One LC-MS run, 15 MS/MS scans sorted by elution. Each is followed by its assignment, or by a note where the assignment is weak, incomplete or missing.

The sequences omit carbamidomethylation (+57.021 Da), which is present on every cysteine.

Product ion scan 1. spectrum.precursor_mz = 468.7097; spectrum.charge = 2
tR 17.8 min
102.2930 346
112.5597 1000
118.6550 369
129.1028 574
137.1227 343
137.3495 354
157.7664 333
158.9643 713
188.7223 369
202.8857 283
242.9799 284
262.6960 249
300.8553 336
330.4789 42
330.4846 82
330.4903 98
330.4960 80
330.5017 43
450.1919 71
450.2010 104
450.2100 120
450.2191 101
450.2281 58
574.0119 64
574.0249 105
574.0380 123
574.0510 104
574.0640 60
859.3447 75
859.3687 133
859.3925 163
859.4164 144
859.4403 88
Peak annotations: none made
Likeliest peptide: no peptide assigned
Observed mass: 935.405 Da

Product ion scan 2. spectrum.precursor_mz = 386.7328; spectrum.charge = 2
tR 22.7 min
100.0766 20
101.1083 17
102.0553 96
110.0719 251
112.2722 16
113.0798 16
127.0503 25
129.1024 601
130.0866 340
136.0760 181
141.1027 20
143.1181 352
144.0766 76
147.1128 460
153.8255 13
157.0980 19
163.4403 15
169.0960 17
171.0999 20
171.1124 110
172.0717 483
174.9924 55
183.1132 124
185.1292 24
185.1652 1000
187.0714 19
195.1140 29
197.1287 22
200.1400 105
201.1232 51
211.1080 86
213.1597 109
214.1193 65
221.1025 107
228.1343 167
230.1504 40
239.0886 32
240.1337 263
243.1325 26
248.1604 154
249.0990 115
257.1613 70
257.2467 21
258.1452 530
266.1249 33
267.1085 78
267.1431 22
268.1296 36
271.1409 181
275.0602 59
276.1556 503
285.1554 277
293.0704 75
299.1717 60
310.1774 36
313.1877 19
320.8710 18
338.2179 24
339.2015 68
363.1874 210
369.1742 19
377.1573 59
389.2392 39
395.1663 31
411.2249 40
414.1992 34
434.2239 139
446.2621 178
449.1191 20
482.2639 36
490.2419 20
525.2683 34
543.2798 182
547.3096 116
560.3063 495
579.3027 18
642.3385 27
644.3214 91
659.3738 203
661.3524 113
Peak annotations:
147.1128 → y1
276.1556 → y2
389.2392 → y3
446.2621 → y4
560.3063 → y5
659.3738 → y6
213.1597 → b2
129.1024 → y1-H2O
130.0866 → y1-NH3
258.1452 → y2-H2O
543.2798 → y5-NH3
310.1774 → b3-NH3
185.1652 → a2
143.1181 → int GI-CO
144.0766 → int NG-CO
171.1124 → int GI
172.0717 → int NG
214.1193 → int VN
243.1325 → int IE
271.1409 → int VNG
285.1554 → int NGI
414.1992 → int NGIE
101.1083 → Imm-K
102.0553 → Imm-E
Likeliest peptide: LVNGIEK
Posterior probability: 98%
Alternatives: none
Mods: none | Mass error: +2.6 ppm | Matched intensity: 64% | Bonds covered: 6 of 6 | Observed mass: 771.451 Da | Residues whose order the peaks leave open: none

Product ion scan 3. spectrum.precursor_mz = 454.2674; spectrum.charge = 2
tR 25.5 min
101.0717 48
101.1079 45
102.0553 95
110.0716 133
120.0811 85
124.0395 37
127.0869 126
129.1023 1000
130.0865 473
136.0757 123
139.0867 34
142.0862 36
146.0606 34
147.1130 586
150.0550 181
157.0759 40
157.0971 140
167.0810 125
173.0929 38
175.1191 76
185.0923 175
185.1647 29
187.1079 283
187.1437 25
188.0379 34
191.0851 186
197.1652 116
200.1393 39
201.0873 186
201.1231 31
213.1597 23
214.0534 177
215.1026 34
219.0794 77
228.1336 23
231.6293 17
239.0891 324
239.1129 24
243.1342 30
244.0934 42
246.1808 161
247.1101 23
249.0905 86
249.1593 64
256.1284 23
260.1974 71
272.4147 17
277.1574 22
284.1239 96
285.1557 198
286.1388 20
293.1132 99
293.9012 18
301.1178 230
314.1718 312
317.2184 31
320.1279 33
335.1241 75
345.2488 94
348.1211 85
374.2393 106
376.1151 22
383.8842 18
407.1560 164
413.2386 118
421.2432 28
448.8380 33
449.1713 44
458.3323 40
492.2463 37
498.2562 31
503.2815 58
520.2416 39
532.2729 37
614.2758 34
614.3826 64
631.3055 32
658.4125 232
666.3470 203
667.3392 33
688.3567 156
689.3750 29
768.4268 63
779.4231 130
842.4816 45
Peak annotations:
147.1130 → y1
260.1974 → y2
374.2393 → y3
503.2815 → y4
666.3470 → y5
779.4231 → y6
129.1023 → y1-H2O
130.0865 → y1-NH3
631.3055 → b5-NH3
101.1079 → a1
407.1560 → int YEN
520.2416 → int IYEN
102.0553 → Imm-E
136.0757 → Imm-Y
Likeliest peptide: KIYENLK
Posterior probability: 95%
Alternatives: none
Mods: none | Mass error: +3.1 ppm | Matched intensity: 35% | Bonds covered: 6 of 6 | Observed mass: 906.520 Da | Residues whose order the peaks leave open: none
Apparently also in the isolation window: TM(+15.99)AEIVVK [z=2] - y2 246.1808, b2 249.0905, b3 320.1279, y3 345.2488, b4 449.1713, y4 458.3323, y6 658.4125

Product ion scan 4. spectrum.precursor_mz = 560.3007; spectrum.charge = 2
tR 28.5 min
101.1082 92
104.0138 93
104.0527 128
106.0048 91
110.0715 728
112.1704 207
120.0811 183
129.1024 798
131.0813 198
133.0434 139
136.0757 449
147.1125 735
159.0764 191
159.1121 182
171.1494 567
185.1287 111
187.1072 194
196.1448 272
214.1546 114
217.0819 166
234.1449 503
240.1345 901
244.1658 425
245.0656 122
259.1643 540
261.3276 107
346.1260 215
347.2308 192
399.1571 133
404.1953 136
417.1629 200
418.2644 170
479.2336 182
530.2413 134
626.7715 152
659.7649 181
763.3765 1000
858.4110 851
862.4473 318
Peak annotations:
147.1125 → y1
234.1449 → y2
347.2308 → y3
418.2644 → y4
763.3765 → y7
862.4473 → y8
159.0764 → b2
129.1024 → y1-H2O
240.1345 → b3-H2O
131.0813 → a2
346.1260 → int SEE
417.1629 → int SEEA
101.1082 → Imm-K
Likeliest peptide: ASVVSEEALSK
Posterior probability: 98%
Alternatives: none
Mods: none | Mass error: +4.4 ppm | Matched intensity: 46% | Bonds covered: 7 of 10 | Observed mass: 1118.587 Da | Residues whose order the peaks leave open: A1-S2, S5-E7

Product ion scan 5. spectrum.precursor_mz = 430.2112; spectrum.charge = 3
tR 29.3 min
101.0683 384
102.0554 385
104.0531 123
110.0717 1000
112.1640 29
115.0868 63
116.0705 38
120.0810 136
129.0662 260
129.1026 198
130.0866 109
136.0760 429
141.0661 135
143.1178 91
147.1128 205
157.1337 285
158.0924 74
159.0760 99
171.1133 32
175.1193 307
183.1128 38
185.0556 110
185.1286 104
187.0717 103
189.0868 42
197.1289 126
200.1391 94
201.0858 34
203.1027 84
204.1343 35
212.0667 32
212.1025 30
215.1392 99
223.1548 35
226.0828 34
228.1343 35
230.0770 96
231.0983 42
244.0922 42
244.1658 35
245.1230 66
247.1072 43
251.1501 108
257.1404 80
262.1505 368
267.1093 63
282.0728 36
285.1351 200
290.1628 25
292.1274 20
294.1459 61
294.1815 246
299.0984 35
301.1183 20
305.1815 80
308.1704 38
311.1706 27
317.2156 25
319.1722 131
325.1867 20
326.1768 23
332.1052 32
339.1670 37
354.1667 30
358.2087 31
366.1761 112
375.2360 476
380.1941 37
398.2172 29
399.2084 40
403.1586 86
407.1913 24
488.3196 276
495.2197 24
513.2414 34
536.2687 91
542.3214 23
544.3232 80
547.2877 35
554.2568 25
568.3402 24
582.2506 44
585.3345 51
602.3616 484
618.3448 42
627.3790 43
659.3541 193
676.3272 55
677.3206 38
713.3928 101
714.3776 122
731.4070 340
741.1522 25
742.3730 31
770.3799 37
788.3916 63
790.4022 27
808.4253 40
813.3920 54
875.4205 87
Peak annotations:
147.1128 → y1
294.1815 → y2
544.3232 → y4
659.3541 → y5
788.3916 → y6
875.4205 → y7
185.1286 → b2
129.1026 → y1-H2O
130.0866 → y1-NH3
770.3799 → y6-H2O
157.1337 → a2
366.1761 → int DIH
398.2172 → int IHF
495.2197 → int EDIH
102.0554 → Imm-E
110.0717 → Imm-H
120.0810 → Imm-F
Likeliest peptide: LADNSEDIHFK
Posterior probability: 95%
Alternatives: none
Mods: none | Mass error: +1.7 ppm | Matched intensity: 31% | Bonds covered: 7 of 10 | Observed mass: 1287.612 Da | Residues whose order the peaks leave open: L1-A2, D3-N4, I8-H9

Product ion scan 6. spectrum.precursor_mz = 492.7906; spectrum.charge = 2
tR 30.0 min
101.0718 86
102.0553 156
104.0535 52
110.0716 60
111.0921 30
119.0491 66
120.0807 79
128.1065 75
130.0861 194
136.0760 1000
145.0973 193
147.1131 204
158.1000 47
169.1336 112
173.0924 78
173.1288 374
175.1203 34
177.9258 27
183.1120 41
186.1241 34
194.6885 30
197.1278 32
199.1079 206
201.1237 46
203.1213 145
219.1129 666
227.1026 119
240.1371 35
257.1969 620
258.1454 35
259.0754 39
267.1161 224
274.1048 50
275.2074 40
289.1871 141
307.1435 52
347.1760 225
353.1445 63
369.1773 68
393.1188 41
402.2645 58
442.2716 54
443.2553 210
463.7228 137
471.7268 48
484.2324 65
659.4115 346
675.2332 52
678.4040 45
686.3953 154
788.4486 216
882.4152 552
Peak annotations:
147.1131 → y1
289.1871 → y3
402.2645 → y4
659.4115 → y7
788.4486 → y8
443.2553 → y9++
197.1278 → b2
130.0861 → y1-NH3
201.1237 → y2-NH3
169.1336 → a2
258.1454 → int GSI
274.1048 → int EGS
102.0553 → Imm-E
Likeliest peptide: VPEGSIIAAK
Posterior probability: 90%
Alternatives: none
Mods: none | Mass error: +1.5 ppm | Matched intensity: 23% | Bonds covered: 6 of 9 | Observed mass: 983.567 Da | Residues whose order the peaks leave open: G4-I6

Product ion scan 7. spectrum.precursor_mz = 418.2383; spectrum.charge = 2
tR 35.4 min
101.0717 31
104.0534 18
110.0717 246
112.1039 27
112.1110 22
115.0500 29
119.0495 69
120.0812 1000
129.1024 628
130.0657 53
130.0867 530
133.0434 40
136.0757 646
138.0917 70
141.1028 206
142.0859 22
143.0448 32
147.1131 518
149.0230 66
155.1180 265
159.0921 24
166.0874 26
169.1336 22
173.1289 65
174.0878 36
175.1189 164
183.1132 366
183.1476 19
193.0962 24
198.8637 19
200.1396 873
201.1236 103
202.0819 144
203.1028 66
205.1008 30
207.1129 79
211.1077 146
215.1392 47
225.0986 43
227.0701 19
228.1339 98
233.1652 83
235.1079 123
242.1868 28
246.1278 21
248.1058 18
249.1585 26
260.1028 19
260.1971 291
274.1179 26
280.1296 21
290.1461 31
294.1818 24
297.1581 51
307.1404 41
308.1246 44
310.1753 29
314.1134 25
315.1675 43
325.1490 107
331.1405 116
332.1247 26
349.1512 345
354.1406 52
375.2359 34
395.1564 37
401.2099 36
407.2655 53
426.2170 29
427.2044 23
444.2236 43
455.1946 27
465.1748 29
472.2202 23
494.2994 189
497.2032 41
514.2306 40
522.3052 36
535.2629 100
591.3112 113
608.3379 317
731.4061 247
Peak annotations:
147.1131 → y1
260.1971 → y2
407.2655 → y3
494.2994 → y4
608.3379 → y5
228.1339 → b2
129.1024 → y1-H2O
130.0867 → y1-NH3
242.1868 → y2-H2O
591.3112 → y5-NH3
211.1077 → b2-NH3
325.1490 → b3-NH3
200.1396 → a2
174.0878 → int NS-CO
202.0819 → int NS
207.1129 → int SF-CO
235.1079 → int SF
297.1581 → int LNS-H2O
315.1675 → int LNS
331.1405 → int NSF-H2O
349.1512 → int NSF
120.0812 → Imm-F
Likeliest peptide: NLNSFIK
Posterior probability: 85%
Alternatives: none
Mods: none | Mass error: +2.5 ppm | Matched intensity: 59% | Bonds covered: 5 of 6 | Observed mass: 834.462 Da | Residues whose order the peaks leave open: N1-L2

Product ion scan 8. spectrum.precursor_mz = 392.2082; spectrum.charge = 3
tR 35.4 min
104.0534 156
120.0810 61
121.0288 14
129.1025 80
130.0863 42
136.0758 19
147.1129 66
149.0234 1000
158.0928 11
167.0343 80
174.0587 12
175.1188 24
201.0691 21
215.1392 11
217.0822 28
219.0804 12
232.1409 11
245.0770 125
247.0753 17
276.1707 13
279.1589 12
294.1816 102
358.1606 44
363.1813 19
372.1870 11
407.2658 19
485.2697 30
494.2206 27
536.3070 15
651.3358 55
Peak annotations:
175.1188 → y1
232.1409 → y2
363.1813 → y3
494.2206 → y4
485.2697 → b5
158.0928 → y1-NH3
104.0534 → Imm-M
Likeliest peptide: KGEIGPVMMGR
Posterior probability: 90%
Alternatives: none
Mods: none | Mass error: +2.5 ppm | Matched intensity: 13% | Bonds covered: 5 of 10 | Observed mass: 1173.603 Da | Residues whose order the peaks leave open: K1-G5, P6-V7

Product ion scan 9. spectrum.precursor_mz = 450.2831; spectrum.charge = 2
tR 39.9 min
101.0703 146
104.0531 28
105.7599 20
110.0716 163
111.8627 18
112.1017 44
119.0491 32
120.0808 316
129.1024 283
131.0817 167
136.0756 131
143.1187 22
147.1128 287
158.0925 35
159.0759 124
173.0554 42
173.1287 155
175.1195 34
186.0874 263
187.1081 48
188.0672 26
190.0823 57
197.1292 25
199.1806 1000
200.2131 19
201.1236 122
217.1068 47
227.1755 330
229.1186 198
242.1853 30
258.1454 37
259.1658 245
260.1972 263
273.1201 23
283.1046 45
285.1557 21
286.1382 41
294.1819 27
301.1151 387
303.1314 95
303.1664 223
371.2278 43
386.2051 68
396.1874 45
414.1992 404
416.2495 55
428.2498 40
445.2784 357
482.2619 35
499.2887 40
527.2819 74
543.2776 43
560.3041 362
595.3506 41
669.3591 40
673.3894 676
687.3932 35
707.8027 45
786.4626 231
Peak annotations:
147.1128 → y1
260.1972 → y2
445.2784 → y4
560.3041 → y5
673.3894 → y6
227.1755 → b2
129.1024 → y1-H2O
242.1853 → y2-H2O
371.2278 → y3-NH3
428.2498 → y4-NH3
543.2776 → y5-NH3
199.1806 → a2
158.0925 → int GQ-CO
173.0554 → int DG
186.0874 → int GQ
201.1236 → int LD-CO
229.1186 → int LD
286.1382 → int LDG
301.1151 → int DGQ
414.1992 → int LDGQ
101.0703 → Imm-Q
Likeliest peptide: ILLDGQIK
Posterior probability: 98%
Alternatives: none
Mods: none | Mass error: +3.2 ppm | Matched intensity: 65% | Bonds covered: 5 of 7 | Observed mass: 898.552 Da | Residues whose order the peaks leave open: G5-Q6

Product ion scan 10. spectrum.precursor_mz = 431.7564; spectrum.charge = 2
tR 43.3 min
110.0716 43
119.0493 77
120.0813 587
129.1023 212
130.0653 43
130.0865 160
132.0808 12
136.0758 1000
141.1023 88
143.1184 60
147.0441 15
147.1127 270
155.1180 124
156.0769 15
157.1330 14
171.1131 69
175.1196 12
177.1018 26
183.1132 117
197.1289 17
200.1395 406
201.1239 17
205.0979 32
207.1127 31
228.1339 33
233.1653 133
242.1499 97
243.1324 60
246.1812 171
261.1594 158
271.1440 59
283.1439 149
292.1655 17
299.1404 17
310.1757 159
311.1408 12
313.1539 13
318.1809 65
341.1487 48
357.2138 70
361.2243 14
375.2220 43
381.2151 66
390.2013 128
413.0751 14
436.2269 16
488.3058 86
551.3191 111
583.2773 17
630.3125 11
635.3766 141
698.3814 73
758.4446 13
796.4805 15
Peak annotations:
147.1127 → y1
246.1812 → y2
375.2220 → y3
488.3058 → y4
635.3766 → y5
228.1339 → b2
129.1023 → y1-H2O
130.0865 → y1-NH3
357.2138 → y3-H2O
698.3814 → b6-H2O
200.1395 → a2
390.2013 → int FLE
120.0813 → Imm-F
Likeliest peptide: NIFLEVK
Posterior probability: 85%
Alternatives: none
Mods: none | Mass error: +2.6 ppm | Matched intensity: 44% | Bonds covered: 5 of 6 | Observed mass: 861.498 Da | Residues whose order the peaks leave open: N1-I2

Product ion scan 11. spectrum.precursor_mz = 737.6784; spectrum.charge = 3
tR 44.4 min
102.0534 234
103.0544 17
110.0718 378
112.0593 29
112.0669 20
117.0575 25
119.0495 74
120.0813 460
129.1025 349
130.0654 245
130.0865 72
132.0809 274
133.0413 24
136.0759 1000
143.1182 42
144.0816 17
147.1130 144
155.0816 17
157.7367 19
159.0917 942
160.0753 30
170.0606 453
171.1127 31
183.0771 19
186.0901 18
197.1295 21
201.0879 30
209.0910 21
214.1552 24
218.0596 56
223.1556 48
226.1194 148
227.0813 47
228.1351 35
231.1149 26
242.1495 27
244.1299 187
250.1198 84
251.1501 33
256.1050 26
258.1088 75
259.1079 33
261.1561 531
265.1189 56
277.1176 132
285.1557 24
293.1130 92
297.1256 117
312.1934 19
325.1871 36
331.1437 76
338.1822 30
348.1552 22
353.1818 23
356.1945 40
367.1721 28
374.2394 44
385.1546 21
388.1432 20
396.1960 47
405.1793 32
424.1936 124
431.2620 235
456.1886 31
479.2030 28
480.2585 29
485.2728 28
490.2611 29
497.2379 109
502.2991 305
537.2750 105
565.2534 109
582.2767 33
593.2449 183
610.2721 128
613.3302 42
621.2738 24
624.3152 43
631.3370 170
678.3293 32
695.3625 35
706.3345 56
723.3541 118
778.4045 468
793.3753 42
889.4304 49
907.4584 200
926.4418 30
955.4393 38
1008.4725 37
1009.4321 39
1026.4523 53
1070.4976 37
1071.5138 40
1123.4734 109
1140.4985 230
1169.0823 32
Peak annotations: none made
Likeliest peptide: no reliable match
Observed mass: 2210.013 Da
A peptide near this m/z would explain some peaks: WGGTAHISSENYEFEAGINK [z=3] - y1 147.1130, y2 261.1561, y3 374.2394, y4 431.2620, y5 502.2991, b6 610.2721, y6 631.3370, b7 723.3541, y7 778.4045, y8 907.4584

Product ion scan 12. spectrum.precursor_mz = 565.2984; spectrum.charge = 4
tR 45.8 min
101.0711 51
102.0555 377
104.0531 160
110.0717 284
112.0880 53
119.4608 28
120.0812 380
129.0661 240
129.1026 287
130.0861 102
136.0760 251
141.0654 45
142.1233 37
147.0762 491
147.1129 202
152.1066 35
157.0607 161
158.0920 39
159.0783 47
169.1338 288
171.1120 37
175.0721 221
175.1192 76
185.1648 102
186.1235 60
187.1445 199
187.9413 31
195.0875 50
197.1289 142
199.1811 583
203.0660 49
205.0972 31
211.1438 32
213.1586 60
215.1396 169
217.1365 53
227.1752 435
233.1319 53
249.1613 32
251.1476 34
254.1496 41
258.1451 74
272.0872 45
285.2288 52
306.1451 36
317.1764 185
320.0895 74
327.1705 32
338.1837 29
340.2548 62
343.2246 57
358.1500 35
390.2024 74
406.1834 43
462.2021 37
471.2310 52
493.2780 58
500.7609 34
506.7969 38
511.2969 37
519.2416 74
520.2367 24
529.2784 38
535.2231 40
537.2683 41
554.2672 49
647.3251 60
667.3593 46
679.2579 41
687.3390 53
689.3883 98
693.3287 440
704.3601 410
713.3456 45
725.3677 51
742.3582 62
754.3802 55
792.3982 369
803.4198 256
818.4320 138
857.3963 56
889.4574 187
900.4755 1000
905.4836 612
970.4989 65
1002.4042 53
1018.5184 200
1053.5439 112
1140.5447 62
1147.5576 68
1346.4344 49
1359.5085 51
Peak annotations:
147.1129 → y1
390.2024 → y3
519.2416 → y4
647.3251 → y5
704.3601 → y6
803.4198 → y7
900.4755 → y8
175.0721 → b2
129.1026 → y1-H2O
130.0861 → y1-NH3
258.1451 → y2-H2O
687.3390 → y6-NH3
157.0607 → b2-H2O
272.0872 → b3-H2O
147.0762 → a2
254.1496 → int PVG
358.1500 → int HGY
102.0555 → Imm-E
110.0717 → Imm-H
136.0760 → Imm-Y
Likeliest peptide: SSDGLTIHGYLTLPVGKENEK
Posterior probability: 90%
Alternatives: none
Mods: none | Mass error: +2.4 ppm | Matched intensity: 37% | Bonds covered: 8 of 20 | Observed mass: 2257.164 Da | Residues whose order the peaks leave open: D3-L13, N19-E20

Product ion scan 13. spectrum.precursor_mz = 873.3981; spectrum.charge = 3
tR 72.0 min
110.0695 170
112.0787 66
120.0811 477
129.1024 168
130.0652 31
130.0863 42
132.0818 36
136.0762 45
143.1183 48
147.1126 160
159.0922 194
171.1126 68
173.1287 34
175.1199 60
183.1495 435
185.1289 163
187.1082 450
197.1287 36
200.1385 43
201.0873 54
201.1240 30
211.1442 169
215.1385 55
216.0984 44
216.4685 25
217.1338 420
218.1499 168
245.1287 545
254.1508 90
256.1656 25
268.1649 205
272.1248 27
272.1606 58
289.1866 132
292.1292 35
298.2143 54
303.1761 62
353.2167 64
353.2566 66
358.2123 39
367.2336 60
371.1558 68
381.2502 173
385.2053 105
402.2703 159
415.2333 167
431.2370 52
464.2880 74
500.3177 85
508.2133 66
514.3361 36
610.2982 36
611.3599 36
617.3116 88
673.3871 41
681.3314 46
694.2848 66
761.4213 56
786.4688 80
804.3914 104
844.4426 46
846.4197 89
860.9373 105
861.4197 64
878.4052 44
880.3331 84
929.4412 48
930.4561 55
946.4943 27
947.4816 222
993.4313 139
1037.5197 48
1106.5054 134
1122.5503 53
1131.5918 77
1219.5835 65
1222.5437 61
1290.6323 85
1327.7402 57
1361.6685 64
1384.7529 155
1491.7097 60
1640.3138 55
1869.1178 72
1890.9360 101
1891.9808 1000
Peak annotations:
175.1199 → y1
303.1761 → y2
431.2370 → y3
617.3116 → y4
846.4197 → y6
185.1289 → b2
298.2143 → b3
120.0811 → Imm-F
136.0762 → Imm-Y
159.0922 → Imm-W
Likeliest peptide: IALFGSYEWADGEWM(+15.99)QTWQQR
Posterior probability: 55%
Alternatives: none
Observed mass: 2617.172 Da
Apparently also in the isolation window: FPIGLTVPGSEHGEGELILAAELAAK [z=3] - y1 147.1126, y2 218.1499, b2 245.1287, y3 289.1866, b3 358.2123, y4 402.2703, b4 415.2333, y7 673.3871, y8 786.4688, y19 1891.9808

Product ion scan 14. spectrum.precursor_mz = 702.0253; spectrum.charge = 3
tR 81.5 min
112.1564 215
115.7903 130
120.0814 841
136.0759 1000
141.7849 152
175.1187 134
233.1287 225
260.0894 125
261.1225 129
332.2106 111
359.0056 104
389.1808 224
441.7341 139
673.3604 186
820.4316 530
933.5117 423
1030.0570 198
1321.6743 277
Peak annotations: none made
Likeliest peptide: none found
Observed mass: 2103.054 Da

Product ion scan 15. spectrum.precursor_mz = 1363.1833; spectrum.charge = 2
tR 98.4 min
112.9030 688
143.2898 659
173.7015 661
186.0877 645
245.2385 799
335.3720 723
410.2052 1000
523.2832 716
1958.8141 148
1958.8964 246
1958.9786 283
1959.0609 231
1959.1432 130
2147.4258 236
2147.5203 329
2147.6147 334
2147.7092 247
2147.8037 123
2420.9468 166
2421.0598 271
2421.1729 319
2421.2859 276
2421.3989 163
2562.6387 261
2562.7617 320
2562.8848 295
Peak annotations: none made
Likeliest peptide: no peptide assigned
Observed mass: 2724.352 Da

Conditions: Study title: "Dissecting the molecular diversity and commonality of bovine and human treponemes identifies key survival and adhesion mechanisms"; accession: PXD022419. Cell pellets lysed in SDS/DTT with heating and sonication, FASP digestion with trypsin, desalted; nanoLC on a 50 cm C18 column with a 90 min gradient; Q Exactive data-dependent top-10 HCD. Sample details: organism: Treponema pedis; material: cell pellet. Proteins were subjected to digestion with trypsin. Data acquired on Q Exactive.